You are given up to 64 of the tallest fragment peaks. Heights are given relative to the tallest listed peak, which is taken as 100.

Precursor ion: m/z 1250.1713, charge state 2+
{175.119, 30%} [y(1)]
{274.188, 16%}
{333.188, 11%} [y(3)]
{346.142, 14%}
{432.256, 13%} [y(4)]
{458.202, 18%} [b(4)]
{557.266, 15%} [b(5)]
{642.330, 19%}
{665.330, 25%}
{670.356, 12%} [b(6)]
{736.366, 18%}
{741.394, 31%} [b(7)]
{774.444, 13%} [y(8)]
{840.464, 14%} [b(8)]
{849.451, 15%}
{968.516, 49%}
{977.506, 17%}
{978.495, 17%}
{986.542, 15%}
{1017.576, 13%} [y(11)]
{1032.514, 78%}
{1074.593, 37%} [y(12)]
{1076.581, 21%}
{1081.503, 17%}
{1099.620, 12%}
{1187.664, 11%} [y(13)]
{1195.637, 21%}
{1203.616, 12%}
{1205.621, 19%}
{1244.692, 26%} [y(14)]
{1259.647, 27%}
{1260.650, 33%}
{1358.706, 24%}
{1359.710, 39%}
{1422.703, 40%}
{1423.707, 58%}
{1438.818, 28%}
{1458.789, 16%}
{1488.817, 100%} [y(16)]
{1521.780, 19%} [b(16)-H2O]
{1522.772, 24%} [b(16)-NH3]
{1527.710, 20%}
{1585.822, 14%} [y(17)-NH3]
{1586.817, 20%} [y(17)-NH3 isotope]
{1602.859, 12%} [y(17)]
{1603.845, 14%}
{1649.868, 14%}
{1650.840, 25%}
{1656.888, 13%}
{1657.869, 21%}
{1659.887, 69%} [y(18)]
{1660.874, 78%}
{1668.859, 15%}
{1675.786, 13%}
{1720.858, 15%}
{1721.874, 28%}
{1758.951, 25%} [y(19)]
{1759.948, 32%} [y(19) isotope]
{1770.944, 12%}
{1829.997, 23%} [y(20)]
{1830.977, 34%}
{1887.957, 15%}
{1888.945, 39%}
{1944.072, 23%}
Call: VGDWVIAVGNPFGLGGSVTAGIVSAR
Estimated confidence: about even, 50%
Competing matches: VGDWVLAVGNPFGLGGSVTAGIVSAR (about even, 50%)
Precursor neutral mass: 2498.328 Da

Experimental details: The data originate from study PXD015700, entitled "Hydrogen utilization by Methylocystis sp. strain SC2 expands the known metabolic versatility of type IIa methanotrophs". Organism: Methylocystis hydrogenophila. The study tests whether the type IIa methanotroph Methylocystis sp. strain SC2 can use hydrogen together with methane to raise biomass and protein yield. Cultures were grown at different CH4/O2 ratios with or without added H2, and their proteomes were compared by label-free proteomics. The sample: strain: SC2; material: cells. Digested with trypsin. Note that the instrument was Q Exactive.